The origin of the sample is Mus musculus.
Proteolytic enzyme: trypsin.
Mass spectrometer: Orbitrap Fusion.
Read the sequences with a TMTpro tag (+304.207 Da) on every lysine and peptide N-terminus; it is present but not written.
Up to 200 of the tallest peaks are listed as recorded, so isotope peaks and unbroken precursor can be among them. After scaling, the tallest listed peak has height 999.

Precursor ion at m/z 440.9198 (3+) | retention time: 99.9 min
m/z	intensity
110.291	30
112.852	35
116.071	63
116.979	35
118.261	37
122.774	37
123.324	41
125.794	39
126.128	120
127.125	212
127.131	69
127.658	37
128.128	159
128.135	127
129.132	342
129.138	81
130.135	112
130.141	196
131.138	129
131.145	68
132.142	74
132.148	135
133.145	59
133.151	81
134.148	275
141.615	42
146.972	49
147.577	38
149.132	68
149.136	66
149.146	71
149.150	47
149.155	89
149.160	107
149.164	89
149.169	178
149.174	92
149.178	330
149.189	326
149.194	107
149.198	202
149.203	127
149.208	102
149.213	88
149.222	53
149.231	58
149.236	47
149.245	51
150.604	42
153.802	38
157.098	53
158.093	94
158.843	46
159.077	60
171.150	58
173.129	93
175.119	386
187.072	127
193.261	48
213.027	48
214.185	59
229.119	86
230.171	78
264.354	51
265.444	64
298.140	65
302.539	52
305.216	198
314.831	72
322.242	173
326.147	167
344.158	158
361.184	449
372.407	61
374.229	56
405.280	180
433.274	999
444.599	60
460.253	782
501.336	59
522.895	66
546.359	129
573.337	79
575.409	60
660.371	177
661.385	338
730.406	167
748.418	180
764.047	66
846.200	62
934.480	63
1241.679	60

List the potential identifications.
QLDSIVGER
How sure: high, 99%

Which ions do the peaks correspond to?
126.13 = reporter ion; 127.13 = reporter ion; 127.13 = reporter ion; 128.13 = reporter ion; 128.14 = reporter ion; 129.13 = reporter ion; 129.14 = reporter ion; 130.14 = reporter ion; 130.14 = reporter ion; 131.14 = reporter ion; 131.15 = reporter ion; 132.14 = reporter ion; 132.15 = reporter ion; 133.15 = reporter ion; 133.15 = reporter ion; 134.15 = reporter ion; 157.10 = internal VG; 158.09 = y1-NH3; 159.08 = internal GE-CO; 175.12 = y1; 187.07 = internal GE; 229.12 = internal LD; 305.22 = cleaved tag; 344.16 = y3-NH3; 361.18 = y3; 405.28 = a1; 433.27 = b1; 460.25 = y4; 546.36 = b2; 573.34 = y5; 660.37 = y6; 661.39 = b3; 730.41 = b4-H2O; 748.42 = b4

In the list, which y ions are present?
y1, y3, y4, y5 and y6.